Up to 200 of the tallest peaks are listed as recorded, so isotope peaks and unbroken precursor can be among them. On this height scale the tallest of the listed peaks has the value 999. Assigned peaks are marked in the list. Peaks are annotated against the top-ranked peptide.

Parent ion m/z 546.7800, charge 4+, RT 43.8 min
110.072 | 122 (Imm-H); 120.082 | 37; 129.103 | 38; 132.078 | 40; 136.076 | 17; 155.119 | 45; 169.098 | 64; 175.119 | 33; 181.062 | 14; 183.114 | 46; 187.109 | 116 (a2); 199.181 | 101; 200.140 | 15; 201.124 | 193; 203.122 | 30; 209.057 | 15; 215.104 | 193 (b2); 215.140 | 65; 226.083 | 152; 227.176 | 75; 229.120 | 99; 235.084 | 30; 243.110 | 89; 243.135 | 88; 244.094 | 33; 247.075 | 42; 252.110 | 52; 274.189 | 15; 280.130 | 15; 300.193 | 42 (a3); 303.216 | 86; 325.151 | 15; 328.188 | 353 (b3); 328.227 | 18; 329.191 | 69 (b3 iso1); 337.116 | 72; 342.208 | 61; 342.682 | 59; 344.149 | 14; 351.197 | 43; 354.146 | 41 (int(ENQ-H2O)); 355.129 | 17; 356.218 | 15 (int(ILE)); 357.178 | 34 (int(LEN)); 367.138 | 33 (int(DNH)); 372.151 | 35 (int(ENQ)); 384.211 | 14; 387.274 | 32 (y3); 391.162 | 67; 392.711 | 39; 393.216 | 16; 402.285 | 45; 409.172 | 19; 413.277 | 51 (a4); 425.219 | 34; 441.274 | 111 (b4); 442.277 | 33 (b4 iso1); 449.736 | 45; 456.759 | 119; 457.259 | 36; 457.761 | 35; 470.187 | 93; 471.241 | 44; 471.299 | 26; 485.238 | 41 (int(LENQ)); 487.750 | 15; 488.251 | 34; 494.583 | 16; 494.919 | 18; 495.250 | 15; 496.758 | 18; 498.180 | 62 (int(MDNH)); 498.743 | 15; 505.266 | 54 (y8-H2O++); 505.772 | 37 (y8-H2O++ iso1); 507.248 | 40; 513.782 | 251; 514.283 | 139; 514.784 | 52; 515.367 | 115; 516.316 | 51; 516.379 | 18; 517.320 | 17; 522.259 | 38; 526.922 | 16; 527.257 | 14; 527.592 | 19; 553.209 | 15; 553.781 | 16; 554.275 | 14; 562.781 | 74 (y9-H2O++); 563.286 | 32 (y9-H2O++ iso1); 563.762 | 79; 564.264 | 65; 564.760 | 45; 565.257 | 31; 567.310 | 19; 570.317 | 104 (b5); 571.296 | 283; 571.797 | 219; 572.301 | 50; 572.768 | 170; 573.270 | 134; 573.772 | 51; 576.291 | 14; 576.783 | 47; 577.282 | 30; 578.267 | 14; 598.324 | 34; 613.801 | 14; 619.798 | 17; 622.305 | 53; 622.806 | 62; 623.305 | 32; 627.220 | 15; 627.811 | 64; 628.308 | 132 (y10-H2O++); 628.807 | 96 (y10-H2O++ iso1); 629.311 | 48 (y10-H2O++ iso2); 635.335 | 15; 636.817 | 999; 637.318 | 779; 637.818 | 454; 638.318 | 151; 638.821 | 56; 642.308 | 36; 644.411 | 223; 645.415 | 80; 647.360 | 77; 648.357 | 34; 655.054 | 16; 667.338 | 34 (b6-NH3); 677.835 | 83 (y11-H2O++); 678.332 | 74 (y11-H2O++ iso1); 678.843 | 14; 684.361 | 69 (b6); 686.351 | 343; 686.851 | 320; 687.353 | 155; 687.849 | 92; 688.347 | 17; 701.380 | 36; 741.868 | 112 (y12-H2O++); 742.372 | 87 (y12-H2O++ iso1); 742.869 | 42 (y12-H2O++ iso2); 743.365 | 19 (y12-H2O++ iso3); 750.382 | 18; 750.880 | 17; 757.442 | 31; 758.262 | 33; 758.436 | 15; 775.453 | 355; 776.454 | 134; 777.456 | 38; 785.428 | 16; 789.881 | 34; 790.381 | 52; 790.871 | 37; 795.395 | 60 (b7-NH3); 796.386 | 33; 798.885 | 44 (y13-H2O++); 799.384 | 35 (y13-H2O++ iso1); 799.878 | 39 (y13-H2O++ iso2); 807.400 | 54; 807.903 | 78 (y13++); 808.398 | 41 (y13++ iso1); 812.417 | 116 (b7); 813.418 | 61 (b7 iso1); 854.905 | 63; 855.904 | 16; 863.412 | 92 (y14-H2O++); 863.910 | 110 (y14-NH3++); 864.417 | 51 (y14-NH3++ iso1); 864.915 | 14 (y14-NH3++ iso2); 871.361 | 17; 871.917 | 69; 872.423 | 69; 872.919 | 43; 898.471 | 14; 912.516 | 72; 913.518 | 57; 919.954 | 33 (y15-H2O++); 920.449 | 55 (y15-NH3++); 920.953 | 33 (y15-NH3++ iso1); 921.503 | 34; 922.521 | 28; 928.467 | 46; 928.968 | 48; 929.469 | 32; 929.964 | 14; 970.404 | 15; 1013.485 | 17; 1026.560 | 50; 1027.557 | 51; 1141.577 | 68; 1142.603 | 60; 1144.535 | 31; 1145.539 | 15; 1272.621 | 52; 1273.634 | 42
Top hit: VDILENQVMDNHM(ox)ELVRL
Reliability: 65%
Close rivals: VDILENQVM(ox)DNHMELVRL, 20%
The site of the modification is ambiguous.
Protein's organism: Homo sapiens

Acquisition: Organism of origin: Homo sapiens. Peptide fragmentation: HCD.